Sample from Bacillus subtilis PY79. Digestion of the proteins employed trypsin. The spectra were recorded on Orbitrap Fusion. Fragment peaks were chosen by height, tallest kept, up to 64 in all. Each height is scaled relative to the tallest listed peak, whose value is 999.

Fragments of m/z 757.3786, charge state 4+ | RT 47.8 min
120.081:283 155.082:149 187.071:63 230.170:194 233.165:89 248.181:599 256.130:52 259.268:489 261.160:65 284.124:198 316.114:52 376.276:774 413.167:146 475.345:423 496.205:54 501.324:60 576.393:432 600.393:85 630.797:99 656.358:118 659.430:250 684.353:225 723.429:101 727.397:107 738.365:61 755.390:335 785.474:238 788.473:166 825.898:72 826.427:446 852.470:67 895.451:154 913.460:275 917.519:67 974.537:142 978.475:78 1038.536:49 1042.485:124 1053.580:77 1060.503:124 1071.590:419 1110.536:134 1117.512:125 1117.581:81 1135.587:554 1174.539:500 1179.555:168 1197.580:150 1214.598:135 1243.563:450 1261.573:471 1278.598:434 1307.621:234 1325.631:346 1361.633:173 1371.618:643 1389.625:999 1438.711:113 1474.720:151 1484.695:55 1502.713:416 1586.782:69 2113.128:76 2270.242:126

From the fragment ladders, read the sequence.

In neutral form, the 4+ precursor at m/z 757.3786 has a mass of 3025.485 Da.

y ions, from the C-terminus, starting at water plus a proton (19.018):
y1 376.276: +357.258 = K(+229.16)
y2 475.345: +99.069 = V
y3 576.393: +101.048 = T
y4 723.429: +147.036 = M(+15.99)
y5 852.470: +129.041 = E
y 1038.536: +186.066 = tentatively W, or A + D, or E + G, order unknown
y 1135.587: +97.051 = P
From the final y ion to the whole peptide (MH+): 1890.91 = a gap, left open

The b-ion series, read from the N-terminus, with a start of 1.007 (one proton):
b 684.353: +683.346 = a gap, left open
b 755.390: +71.037 = A
b 826.427: +71.037 = A
b 913.460: +87.033 = S
b 1060.503: +147.043 = M(+15.99)
b 1117.512: +57.009 = G
b 1174.539: +57.027 = G
b 1261.573: +87.034 = S
b 1389.625: +128.052 = Q
b 1502.713: +113.088 = L/I

Between the cleavages of b 1502.713 and y 1135.587, by the precursor mass: 389.20 = a gap, left open

What the steps support is [gap 683.346]AASM(+15.99)GGSQL[gap 389.20]P[gap 186.066]EM(+15.99)TVK(+229.16); they leave the rest open. L is written for L/I.

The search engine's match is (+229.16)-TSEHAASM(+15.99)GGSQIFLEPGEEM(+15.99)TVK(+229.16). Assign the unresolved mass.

(+229.16)-TSEH weighs 683.344, for the gap of 683.346.
FLE weighs 389.195, for the gap of 389.20.
GE weighs 186.064, for the gap of 186.066.
Calculated mass 3025.478 Da; observed 3025.485 Da.

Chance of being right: 99%
Peaks accounted for: 376.276 [y1], 475.345 [y2], 576.393 [y3], 723.429 [y4], 852.470 [y5], 1038.536 [y7], 1135.587 [y8], 684.353 [b4], 755.390 [b5], 826.427 [b6], 913.460 [b7], 1060.503 [b8], 1117.512 [b9], 1174.539 [b10], 1261.573 [b11], 1389.625 [b12], 1502.713 [b13], 659.430 [y4-CH4SO], 788.473 [y5-CH4SO], 917.519 [y6-CH4SO], 974.537 [y7-CH4SO], 1071.590 [y8-CH4SO], 1117.581 [y8-H2O], 895.451 [b7-H2O], 1042.485 [b8-H2O], 1110.536 [b10-CH4SO], 1197.580 [b11-CH4SO], 1243.563 [b11-H2O], 1325.631 [b12-CH4SO], 1371.618 [b12-H2O], 1438.711 [b13-CH4SO], 1484.695 [b13-H2O], 656.358 [a4], 727.397 [a5], 1361.633 [a12], 1474.720 [a13], 155.082 [PG internal], 187.071 [GE internal], 233.165 [IF-CO internal], 261.160 [IF internal], 284.124 [EPG internal], 316.114 [GEE internal], 413.167 [EPGE internal], 120.081 [immonium F], 230.170 [tag ion]